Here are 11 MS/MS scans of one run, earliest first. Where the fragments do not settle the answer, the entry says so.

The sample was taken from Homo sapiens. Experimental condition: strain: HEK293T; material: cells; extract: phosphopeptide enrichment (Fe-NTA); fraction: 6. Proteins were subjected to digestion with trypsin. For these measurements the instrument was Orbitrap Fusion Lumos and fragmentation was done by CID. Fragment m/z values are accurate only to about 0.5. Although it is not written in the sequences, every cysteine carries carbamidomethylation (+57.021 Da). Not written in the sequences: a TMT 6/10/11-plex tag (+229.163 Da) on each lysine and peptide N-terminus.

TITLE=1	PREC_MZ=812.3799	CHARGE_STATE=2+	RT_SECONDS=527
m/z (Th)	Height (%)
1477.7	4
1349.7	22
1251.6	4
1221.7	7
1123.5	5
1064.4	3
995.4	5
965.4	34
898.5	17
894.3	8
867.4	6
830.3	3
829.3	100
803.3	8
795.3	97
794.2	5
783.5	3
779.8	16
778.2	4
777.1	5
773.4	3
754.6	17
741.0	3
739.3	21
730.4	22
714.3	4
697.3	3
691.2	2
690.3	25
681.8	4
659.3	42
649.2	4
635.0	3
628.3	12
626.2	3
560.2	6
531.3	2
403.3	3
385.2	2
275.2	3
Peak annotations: 403.3 = y(3) +EVR | 628.3 = b(4) | 1221.7 = b(9) | 385.2 = y(3)-H2O | 898.5 = y(8)-H3PO4 | 1123.5 = b(9)-H3PO4 | 1064.4 = a(8) | 803.3 = precursor-H2O(2+)
First choice: SSSHLS[Phospho]PSEEVR
Estimated confidence: 0.60
Runners-up: SSSHLSPS[Phospho]EEVR 0.25
Localization is not certain.

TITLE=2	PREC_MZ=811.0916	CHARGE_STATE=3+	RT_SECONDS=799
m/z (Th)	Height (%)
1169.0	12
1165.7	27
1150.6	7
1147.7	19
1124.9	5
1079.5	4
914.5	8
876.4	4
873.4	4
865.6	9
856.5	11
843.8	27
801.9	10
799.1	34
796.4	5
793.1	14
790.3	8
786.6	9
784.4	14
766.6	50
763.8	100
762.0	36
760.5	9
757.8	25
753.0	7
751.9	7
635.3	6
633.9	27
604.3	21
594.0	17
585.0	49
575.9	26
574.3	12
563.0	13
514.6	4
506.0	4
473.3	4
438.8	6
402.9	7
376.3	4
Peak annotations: 376.3 = y(1) +K | 402.9 = y(3)(2+) +AK | 633.9 = y(7)(2+) | 914.5 = y(13)(2+) | 604.3 = b(4) | 876.4 = b(7) +GNT | 438.8 = b(7)(2+) | 1165.7 = b(10) +STT | 786.6 = y(3)-H2O | 635.3 = y(8)-H3PO4(2+) | 865.6 = y(13)-H3PO4(2+) | 473.3 = b(8)-H2O(2+) | 574.3 = b(10)-H2O(2+)
First choice: SATDGNTSTTPPTS[Phospho]AKK
Estimated confidence: 0.65
Runners-up: SATDGNTSTTPPT[Phospho]SAKK 0.20; SATDGNTSTT[Phospho]PPTSAKK 0.10
Localization is not certain.
From protein: Cullin-4B (CUL4B, Q13620) | Organism: Homo sapiens

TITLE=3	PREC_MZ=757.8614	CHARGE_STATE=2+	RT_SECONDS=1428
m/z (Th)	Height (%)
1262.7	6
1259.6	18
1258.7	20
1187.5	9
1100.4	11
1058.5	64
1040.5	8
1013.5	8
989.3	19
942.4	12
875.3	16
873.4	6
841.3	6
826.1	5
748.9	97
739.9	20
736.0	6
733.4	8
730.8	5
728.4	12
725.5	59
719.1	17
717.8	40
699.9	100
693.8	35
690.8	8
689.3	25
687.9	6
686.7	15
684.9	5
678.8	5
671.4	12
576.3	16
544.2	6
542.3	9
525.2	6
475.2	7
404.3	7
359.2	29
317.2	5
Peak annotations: 359.2 = y(3) +PSR | 826.1 = y(6) +WNS[Phospho] | 1040.5 = y(8) +TL | 317.2 = b(1) +S | 404.3 = b(2) +S | 475.2 = b(3) +A | 576.3 = b(4) +T | 689.3 = b(5) +L | 875.3 = b(6) +W | 989.3 = b(7) +N | 542.3 = y(5)-H3PO4 | 728.4 = y(6)-H3PO4 | 841.3 = y(7)-H3PO4 | 942.4 = y(8)-H3PO4 | 1013.5 = y(9)-H3PO4 | 1100.4 = y(10)-H3PO4 | 671.4 = b(5)-H2O | 1058.5 = b(8)-H3PO4 | 748.9 = precursor-H2O(2+)
First choice: SSATLWNS[Phospho]PSR
Estimated confidence: 0.99
Monoisotopic mass: 1513.7129 Da | Bonds covered: 8 of 10 | From protein: MAP7 domain-containing protein 1 (MAP7D1, Q3KQU3) | Organism: Homo sapiens

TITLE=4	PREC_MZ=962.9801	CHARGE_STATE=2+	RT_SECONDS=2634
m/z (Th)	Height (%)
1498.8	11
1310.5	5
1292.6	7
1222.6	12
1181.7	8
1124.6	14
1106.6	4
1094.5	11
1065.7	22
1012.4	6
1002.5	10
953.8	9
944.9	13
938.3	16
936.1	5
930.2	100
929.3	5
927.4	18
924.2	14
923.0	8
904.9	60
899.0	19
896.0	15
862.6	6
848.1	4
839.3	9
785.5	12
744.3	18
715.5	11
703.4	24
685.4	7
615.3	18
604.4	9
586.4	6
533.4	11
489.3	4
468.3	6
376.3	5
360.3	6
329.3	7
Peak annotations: 1012.4 = y(10) | 1222.6 = y(12) +PL | 604.4 = b(4) | 703.4 = b(5) +V | 1124.6 = y(12)-H3PO4 | 1310.5 = y(14)-H3PO4 | 685.4 = b(5)-H2O | 489.3 = a(3) | 1498.8 = y(16)-H3PO4 or b(14)-H3PO4 | 953.8 = precursor-H2O(2+)
First choice: VTSSVPLPSGSTSS[Phospho]PGR
Estimated confidence: 0.65
Runners-up: VTSSVPLPSGSTS[Phospho]SPGR 0.10; VTSSVPLPSGST[Phospho]SSPGR 0.05; VTSSVPLPSGS[Phospho]TSSPGR 0.05
Localization is not certain.
From protein: Sorting nexin-17 (SNX17, Q15036) | Organism: Homo sapiens

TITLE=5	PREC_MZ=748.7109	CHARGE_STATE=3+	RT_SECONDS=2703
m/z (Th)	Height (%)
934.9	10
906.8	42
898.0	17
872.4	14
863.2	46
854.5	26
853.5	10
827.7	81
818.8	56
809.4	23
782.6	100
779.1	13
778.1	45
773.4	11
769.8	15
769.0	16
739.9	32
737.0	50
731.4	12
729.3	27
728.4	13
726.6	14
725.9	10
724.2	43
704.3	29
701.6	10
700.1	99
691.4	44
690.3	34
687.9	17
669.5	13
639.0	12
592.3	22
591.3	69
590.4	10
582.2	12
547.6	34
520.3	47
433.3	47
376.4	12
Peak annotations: 376.4 = y(1) +K | 433.3 = y(2) +G | 520.3 = y(3) +S | 591.3 = y(4) +A | 690.3 = y(5) +V | 853.5 = y(6) +Y | 669.5 = y(11)(2+) | 726.6 = b(5) | 639.0 = b(10)(2+) | 778.1 = b(12)(2+) +DY | 827.7 = b(13)(2+) +V | 863.2 = b(14)(2+) +A | 906.8 = b(15)(2+) +S | 934.9 = b(16)(2+) +G | 809.4 = b(6)-H3PO4 | 769.0 = b(12)-H2O(2+) | 592.3 = y(4) iso1
First choice: LPSAQT[Phospho]PNGTDYVASGK
Estimated confidence: 0.85
Runners-up: LPS[Phospho]AQTPNGTDYVASGK 0.10
Localization is not certain.
Monoisotopic mass: 2243.1241 Da | Bonds covered: 9 of 16 | From protein: Protein PRRC2C (PRRC2C, Q9Y520) | Organism: Homo sapiens

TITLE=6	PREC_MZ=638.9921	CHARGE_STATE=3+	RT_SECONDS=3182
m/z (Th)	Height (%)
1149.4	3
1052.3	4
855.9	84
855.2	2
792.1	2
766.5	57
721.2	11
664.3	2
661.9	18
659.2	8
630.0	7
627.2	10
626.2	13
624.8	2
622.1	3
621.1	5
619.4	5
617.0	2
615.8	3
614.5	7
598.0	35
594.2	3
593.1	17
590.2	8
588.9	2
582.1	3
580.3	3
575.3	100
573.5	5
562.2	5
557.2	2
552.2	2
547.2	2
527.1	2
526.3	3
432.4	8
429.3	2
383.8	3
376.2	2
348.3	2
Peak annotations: 593.1 = y(5) | 664.3 = y(6) +A | 721.2 = y(7) +G | 792.1 = y(8) +A | 1052.3 = y(10) +PY | 1149.4 = y(11) +P | 575.3 = y(11)(2+) | 659.2 = y(13)(2+) +PA | 766.5 = b(6) | 598.0 = b(10)(2+) | 626.2 = b(11)(2+) +G | 661.9 = b(12)(2+) +A | 429.3 = y(9)-H3PO4(2+) | 526.3 = y(11)-H3PO4(2+) | 580.3 = b(4)-H2O | 594.2 = y(5) iso1
First choice: APSLPAPPYAGAPGS[Phospho]PR
Estimated confidence: 0.99
Monoisotopic mass: 1913.9604 Da | Bonds covered: 7 of 16 | From protein: Ankyrin repeat domain-containing protein 34A (ANKRD34A, Q69YU3) | Organism: Homo sapiens

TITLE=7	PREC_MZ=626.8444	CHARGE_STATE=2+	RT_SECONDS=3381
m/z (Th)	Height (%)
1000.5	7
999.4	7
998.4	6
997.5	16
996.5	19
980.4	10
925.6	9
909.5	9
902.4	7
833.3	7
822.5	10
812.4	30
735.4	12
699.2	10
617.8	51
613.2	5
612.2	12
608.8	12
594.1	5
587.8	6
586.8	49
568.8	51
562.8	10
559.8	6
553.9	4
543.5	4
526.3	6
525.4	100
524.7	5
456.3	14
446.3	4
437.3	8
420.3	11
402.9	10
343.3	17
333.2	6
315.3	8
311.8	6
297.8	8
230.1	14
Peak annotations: 333.2 = y(3) +SAR | 420.3 = y(4) +S | 343.3 = b(1) +L | 456.3 = b(2) +L | 833.3 = b(5) +S[Phospho]PL | 612.2 = y(6)-H2O | 699.2 = y(7)-H3PO4 | 812.4 = y(8)-H3PO4 | 525.4 = b(3)-H3PO4 | 735.4 = b(5)-H3PO4 | 822.5 = b(6)-H3PO4 | 902.4 = b(6)-H2O | 909.5 = b(7)-H3PO4 | 980.4 = b(8)-H3PO4 | 315.3 = a(1) | 617.8 = precursor-H2O(2+) | 526.3 = b(3)-H3PO4 iso1 | 613.2 = y(6)-H2O iso1
First choice: LLS[Phospho]PLSSAR
Estimated confidence: 0.95
Monoisotopic mass: 1251.6791 Da | Bonds covered: 4 of 8 | From protein: Isoform 2 of Ribonucleoprotein PTB-binding 1 (RAVER1, Q8IY67-2) | Organism: Homo sapiens

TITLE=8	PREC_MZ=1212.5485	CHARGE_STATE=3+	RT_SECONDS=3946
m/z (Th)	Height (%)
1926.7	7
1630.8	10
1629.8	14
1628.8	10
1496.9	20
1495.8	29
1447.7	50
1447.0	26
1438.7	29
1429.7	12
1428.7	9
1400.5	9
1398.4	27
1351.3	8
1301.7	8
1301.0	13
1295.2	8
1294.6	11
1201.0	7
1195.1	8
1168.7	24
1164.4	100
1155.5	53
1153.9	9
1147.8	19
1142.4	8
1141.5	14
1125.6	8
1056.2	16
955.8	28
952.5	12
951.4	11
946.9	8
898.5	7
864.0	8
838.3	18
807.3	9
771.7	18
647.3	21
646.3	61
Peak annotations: 838.3 = y(8) | 951.4 = y(9) +I | 1428.7 = y(14) | 1628.8 = y(16) +AE | 1447.0 = y(27)(2+) | 1495.8 = y(28)(2+) +P | 646.3 = b(4) | 946.9 = b(15)(2+) | 1926.7 = y(19)-NH3 | 1398.4 = y(27)-H3PO4(2+) | 955.8 = b(16)-H3PO4(2+) | 1294.6 = b(23)-H3PO4(2+)
First choice: SLTDPSQES[Phospho]HTEAISDAETSSSDISFSGIATR
Estimated confidence: 0.45
Runners-up: SLTDPS[Phospho]QESHTEAISDAETSSSDISFSGIATR 0.20; SLTDPSQESHTEAIS[Phospho]DAETSSSDISFSGIATR 0.15; SLTDPSQESHT[Phospho]EAISDAETSSSDISFSGIATR 0.05
Localization is not certain.
From protein: Deoxynucleotidyltransferase terminal-interacting protein 2 (DNTTIP2, Q5QJE6) | Organism: Homo sapiens

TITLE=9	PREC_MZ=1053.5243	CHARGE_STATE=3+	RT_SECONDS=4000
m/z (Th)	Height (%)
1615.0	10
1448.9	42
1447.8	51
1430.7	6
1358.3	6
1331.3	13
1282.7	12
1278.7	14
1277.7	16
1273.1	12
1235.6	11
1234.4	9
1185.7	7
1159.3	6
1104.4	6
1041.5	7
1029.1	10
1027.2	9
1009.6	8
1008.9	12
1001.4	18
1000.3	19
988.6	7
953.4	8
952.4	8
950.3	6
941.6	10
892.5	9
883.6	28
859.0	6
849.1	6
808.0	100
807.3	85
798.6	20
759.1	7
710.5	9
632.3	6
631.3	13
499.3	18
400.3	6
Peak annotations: 1000.3 = y(9) | 1234.4 = y(11) +PH | 710.5 = y(14)(2+) +GGA | 759.1 = y(15)(2+) +P | 807.3 = y(16)(2+) +P | 941.6 = y(18)(2+) +ST[Phospho] | 1104.4 = y(21)(2+) +PLD | 400.3 = b(2) +VA | 499.3 = b(3) +V | 952.4 = b(8) | 1277.7 = b(11) +PLD | 1235.6 = b(23)(2+) | 798.6 = y(16)-H2O(2+) | 892.5 = y(18)-H3PO4(2+) | 950.3 = y(19)-H3PO4(2+) | 1273.1 = y(25)-H2O(2+) | 1447.8 = b(13)-H3PO4 | 1278.7 = b(11) iso1 | 1448.9 = b(13)-H3PO4 iso1
First choice: VAVPTGPTPLDST[Phospho]PPGGAPHPLTGQEEAR
Estimated confidence: 0.75
Runners-up: VAVPTGPTPLDS[Phospho]TPPGGAPHPLTGQEEAR 0.20
Localization is not certain.
From protein: Ubiquitin carboxyl-terminal hydrolase 19 (USP19, O94966) | Organism: Homo sapiens

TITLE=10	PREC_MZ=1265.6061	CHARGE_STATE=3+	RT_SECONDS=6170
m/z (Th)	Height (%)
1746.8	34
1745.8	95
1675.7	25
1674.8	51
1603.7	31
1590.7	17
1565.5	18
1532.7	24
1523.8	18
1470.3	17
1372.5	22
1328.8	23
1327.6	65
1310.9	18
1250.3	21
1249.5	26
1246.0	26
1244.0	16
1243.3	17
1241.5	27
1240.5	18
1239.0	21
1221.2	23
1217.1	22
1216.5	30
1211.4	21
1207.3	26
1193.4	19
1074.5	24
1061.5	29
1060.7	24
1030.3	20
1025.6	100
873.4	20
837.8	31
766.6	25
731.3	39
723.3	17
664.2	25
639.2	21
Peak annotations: 1074.5 = y(7) | 1327.6 = y(10) +PGV | 1523.8 = y(12) +PV | 1025.6 = y(17)(2+) | 731.3 = b(13)(2+) | 1532.7 = b(14) +A | 1603.7 = b(15) +A | 1745.8 = b(17) +AA | 873.4 = b(17)(2+) | 1674.8 = b(16) or b(32)(2+) | 1746.8 = b(17) iso1
First choice: AASGEDSTEEALAAAAAPWEGGPVPGVDTS[Phospho]PFAK
Estimated confidence: 0.80
Runners-up: AASGEDSTEEALAAAAAPWEGGPVPGVDT[Phospho]SPFAK 0.10
Localization is not certain.
From protein: WASH complex subunit 2C (WASHC2C, Q9Y4E1) | Organism: Homo sapiens

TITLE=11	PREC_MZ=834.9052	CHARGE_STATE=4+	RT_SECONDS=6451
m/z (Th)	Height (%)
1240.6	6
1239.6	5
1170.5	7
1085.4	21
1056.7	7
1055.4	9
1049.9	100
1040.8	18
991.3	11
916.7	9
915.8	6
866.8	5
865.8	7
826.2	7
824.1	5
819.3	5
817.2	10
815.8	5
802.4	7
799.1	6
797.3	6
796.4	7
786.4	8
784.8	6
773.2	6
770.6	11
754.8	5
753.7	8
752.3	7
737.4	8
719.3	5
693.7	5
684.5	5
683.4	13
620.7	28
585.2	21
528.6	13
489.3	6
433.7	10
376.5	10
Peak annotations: 915.8 = y(15)(2+) | 1049.9 = y(18)(2+) +PAV | 1085.4 = y(19)(2+) +A | 683.4 = b(4) | 770.6 = b(5) +S | 1055.4 = b(8) +LDG | 585.2 = b(9)(2+) +L | 620.7 = b(10)(2+) +A | 528.6 = b(8)(2+) or y(8)(2+) | 1040.8 = y(18)-H2O(2+) or y(18)-NH3(2+) | 684.5 = b(4) iso1
First choice: INILSLDGLAPAVSENSDLEQEEES[Phospho]AQR
Estimated confidence: 0.50
Runners-up: INILSLDGLAPAVSENS[Phospho]DLEQEEESAQR 0.30; INILSLDGLAPAVS[Phospho]ENSDLEQEEESAQR 0.10
Localization is not certain.
From protein: Uncharacterized protein C19orf44 (C19orf44, Q9H6X5) | Organism: Homo sapiens